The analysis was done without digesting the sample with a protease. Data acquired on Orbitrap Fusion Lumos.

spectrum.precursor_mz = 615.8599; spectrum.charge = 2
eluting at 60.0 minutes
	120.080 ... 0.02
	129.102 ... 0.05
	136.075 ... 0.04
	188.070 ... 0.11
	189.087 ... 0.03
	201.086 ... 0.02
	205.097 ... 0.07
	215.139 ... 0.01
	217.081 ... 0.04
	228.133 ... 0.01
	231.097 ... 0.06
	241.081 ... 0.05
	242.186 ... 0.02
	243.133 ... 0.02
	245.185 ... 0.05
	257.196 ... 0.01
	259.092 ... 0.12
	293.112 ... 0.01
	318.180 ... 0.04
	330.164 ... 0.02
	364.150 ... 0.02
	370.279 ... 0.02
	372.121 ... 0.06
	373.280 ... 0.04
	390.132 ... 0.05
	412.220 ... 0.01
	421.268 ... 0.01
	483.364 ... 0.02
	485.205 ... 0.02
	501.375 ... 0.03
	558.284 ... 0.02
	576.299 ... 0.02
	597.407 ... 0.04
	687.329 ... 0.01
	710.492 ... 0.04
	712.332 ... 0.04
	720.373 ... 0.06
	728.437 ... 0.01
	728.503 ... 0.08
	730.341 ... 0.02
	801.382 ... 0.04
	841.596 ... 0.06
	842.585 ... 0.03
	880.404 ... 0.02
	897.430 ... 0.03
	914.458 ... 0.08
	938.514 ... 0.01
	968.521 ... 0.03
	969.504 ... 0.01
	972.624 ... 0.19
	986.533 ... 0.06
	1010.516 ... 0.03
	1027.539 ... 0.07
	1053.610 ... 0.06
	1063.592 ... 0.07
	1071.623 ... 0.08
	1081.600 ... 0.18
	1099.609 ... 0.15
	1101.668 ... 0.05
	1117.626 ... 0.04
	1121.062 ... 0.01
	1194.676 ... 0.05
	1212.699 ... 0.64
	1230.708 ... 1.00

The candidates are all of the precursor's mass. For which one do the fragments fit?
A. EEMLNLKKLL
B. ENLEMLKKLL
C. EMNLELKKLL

A, which is EEMLNLKKLL.

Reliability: very high, 99%
Interpreted peaks: {"231.10": "a2+", "241.08": "b2-H2O+", "245.19": "y2+", "259.09": "b2+", "370.28": "int LKK", "372.12": "b3-H2O+", "373.28": "y3+", "390.13": "b3+", "483.36": "y4-H2O+", "485.21": "b4-H2O+", "501.38": "y4+", "712.33": "b6-H2O+", "728.50": "y6+", "730.34": "b6+", "968.52": "b8-H2O+", "969.50": "b8-NH3+", "972.62": "y8+", "986.53": "b8+", "1071.62": "a9+", "1081.60": "b9-H2O+", "1099.61": "b9+", "1101.67": "y9+", "1230.71": "prec+"}